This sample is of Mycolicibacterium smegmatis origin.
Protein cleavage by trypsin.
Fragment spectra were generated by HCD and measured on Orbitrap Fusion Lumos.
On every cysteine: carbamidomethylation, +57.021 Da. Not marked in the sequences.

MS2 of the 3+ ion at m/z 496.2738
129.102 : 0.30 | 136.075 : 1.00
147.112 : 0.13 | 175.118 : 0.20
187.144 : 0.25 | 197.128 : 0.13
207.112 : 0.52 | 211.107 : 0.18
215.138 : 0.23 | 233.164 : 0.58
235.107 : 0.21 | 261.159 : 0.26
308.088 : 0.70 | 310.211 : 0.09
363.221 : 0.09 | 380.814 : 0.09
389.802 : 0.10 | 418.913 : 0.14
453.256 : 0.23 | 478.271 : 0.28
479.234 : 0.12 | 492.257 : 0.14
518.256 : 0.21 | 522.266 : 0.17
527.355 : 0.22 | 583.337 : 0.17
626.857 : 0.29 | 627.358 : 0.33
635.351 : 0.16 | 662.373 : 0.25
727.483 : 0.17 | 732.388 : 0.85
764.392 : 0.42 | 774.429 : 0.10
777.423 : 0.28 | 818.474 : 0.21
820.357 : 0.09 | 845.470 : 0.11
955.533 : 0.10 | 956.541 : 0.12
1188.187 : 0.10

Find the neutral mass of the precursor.
1485.800 Da, obtained as 3 × (m/z − 1.00728).

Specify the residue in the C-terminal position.
Lysine, written K.

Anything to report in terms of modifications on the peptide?
No, none to report.

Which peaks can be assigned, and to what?
147.112 = y1+, 527.355 = y5+, 818.474 = y7+, 955.533 = y8+, 478.271 = y8++, 583.337 = y10++, 626.857 = y11++, 662.373 = y12++, 235.107 = b2+, 129.102 = y1-H2O+, 207.112 = a2+, 310.211 = internal PLV, 136.075 = imm. Y, 627.358 = y11++ isotope, 956.541 = y8+ isotope

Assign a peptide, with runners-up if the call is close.
YASPLHYQPLVAK
ID confidence: very high